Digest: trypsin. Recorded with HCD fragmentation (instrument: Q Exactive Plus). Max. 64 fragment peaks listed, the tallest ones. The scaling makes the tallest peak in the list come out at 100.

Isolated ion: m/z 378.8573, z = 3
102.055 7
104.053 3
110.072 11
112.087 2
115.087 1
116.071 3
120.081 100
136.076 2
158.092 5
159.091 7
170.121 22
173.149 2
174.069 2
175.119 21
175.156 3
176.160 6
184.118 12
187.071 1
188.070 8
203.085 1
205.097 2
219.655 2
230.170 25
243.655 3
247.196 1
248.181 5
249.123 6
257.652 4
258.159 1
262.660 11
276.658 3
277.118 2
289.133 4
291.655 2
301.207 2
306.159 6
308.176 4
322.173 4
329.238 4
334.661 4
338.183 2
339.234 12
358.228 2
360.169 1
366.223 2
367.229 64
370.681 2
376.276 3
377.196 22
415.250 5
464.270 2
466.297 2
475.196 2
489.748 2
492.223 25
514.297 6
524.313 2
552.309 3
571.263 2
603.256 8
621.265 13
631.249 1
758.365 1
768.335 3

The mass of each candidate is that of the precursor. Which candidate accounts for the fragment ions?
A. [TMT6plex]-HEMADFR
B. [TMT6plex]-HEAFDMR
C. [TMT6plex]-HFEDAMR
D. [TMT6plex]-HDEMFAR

Answer: C
Totals of matched b and y ions: 4 for A, 5 for B, 12 for C and 5 for D.

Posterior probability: 99%
Marked peaks: 120.081: immonium F | 367.229: b1 | 230.170: whole tag | 492.223: y4 | 377.196: y3 | 175.119: y1 | 621.265: y5 | 184.118: b1 2+ | 339.234: a1 | 110.072: immonium H | 603.256: y5-H2O | 102.055: immonium E | 306.159: y2 | 249.123: int(FE-CO) | 514.297: b2 | 158.092: y1-NH3 | 322.173: b3 2+ | 289.133: y2-NH3 | 257.652: b2 2+ | 104.053: immonium M | 768.335: y6 | 475.196: y4-NH3 | 277.118: int(FE) | 112.087: immonium R-NH3 | 370.681: b4-H2O 2+ | 187.071: int(DA) | 360.169: y3-NH3 | 203.085: int(AM) | 758.365: b4